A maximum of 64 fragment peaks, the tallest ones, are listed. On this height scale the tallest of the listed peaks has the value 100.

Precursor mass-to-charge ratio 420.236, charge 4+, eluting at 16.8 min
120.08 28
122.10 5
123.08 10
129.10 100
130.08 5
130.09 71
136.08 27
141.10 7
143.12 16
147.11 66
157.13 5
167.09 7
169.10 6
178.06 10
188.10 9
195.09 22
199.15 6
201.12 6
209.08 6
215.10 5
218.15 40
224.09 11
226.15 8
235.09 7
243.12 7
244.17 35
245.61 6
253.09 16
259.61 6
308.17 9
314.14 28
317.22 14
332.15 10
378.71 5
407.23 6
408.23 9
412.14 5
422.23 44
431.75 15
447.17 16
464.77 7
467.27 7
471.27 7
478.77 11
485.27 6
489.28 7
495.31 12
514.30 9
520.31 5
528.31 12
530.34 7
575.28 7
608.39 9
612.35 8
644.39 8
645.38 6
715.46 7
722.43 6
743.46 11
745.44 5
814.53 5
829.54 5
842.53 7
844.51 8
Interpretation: GHHDATGLRFGIVVAK
Estimated confidence: high, 99%
Monoisotopic mass: 1676.9111 Da; Explained intensity: 49%; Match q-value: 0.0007; Protein: 6,7-dimethyl-8-ribityllumazine synthase (ribE, A0A0K2G9T0); Protein's organism: Nitrospira moscoviensis; Measured neutral mass: 1676.915 Da; Residues the ladder does not order: G1-H2, G7-G11, I12-V13
Explained peaks: 129.10 y1-H2O; 130.09 y1-NH3; 147.11 y1; 218.15 y2; 120.08 imm F; 314.14 b3-H2O; 195.09 b2; 447.17 b4; 317.22 y3; 224.09 b4++; 332.15 b3; 530.34 y10++; 575.28 b11++; 167.09 a2; 201.12 y2-NH3; 259.61 b5++

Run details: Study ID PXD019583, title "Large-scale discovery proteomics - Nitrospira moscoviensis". The sample material stems from Nitrospira moscoviensis. Proteins were subjected to digestion with trypsin. Instrument = Q Exactive.